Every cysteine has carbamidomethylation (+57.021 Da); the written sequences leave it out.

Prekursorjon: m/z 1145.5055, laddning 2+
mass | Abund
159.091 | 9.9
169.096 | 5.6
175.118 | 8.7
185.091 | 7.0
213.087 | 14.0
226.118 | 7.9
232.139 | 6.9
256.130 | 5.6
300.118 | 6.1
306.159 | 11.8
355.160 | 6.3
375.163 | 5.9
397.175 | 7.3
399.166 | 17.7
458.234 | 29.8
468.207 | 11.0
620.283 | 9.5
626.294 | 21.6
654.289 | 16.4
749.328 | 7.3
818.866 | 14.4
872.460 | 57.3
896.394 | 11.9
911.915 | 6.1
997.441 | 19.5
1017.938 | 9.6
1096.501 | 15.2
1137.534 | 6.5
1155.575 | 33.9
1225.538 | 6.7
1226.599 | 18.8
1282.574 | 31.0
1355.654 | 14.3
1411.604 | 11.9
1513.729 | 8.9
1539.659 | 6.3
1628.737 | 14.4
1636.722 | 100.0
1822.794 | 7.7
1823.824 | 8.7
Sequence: APSPDWPQEGEVTFENAEMR
Reliability: 99%
Modified residues: none
Elemental formula: C99H144N26O35S
Monoisotopic mass: 2289.0008 Da
Mass error: -1.9 ppm
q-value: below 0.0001
Protein match: ATP-binding cassette sub-family C member 5 (ABCC5, O15440)
Protein positions: 1182-1201
Taxon: Homo sapiens
Fragment annotation:
175.118,y1
306.159,y2
620.283,y5
749.328,y6
896.394,y7
997.441,y8
1096.501,y9
1225.538,y10
1282.574,y11
1411.604,y12
1539.659,y13
1636.722,y14
818.866,y14²⁺
1822.794,y15
911.915,y15²⁺
1017.938,y17²⁺
169.096,b2
256.130,b3
468.207,b5
654.289,b6
626.294,a6
185.091,internal-PS
213.087,internal-PD
226.118,internal-PQ
300.118,internal-SPD
355.160,internal-PQE
399.166,internal-PDW
159.091,immonium W

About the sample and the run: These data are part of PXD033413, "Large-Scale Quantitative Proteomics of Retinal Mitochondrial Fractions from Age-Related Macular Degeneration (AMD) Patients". Derived from Homo sapiens. Sample conditions: material: retinal pigment epithelium, organelle-enriched fraction; clinical group: no AMD (Minnesota Grading System stage 1). Digestion enzyme: trypsin. The instrument was Orbitrap Fusion Lumos.